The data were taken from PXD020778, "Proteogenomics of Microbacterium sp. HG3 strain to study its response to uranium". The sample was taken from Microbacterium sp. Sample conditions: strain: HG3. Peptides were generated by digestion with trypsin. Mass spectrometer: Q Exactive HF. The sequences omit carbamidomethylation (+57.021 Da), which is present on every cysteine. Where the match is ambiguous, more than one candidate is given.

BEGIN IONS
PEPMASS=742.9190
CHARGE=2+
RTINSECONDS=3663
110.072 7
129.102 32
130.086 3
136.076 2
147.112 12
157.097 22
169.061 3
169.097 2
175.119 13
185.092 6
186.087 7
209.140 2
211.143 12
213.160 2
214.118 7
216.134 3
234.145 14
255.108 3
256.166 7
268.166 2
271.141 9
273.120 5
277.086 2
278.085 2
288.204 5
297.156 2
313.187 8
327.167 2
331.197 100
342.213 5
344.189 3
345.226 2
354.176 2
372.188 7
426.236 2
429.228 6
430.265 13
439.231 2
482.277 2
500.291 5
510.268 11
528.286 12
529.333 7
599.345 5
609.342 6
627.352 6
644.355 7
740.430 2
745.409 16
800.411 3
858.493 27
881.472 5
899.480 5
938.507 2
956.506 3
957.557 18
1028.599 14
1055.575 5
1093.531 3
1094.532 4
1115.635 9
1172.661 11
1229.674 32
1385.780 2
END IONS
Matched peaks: 147.112 [y1] | 234.145 [y2] | 331.197 [y3] | 430.265 [y4] | 529.333 [y5] | 644.355 [y6] | 745.409 [y7] | 858.493 [y8] | 957.557 [y9] | 1028.599 [y10] | 1115.635 [y11] | 1172.661 [y12] | 1229.674 [y13] | 1385.780 [y15] | 157.097 [b2] | 256.166 [b3] | 313.187 [b4] | 627.352 [b8] | 740.430 [b9] | 956.506 [b11] | 1055.575 [b12] | 130.086 [y1-NH3] | 216.134 [y2-H2O] | 439.231 [b6-H2O] | 510.268 [b7-H2O] | 609.342 [b8-H2O] | 129.102 [a2] | 185.092 [int. PS] | 213.160 [int. VL] | 214.118 [int. GVG] | 271.141 [int. GVGG] | 273.120 [int. GGSA]
Top candidate: VGVGGSAVLTDVVPSK
Confidence: 99%
Also possible: none close
Elemental formula: C65H113N17O22 | Error: -0.8 ppm | Intensity explained: 75% | Observed mass: 1483.823 Da | Residues whose order the peaks leave open: none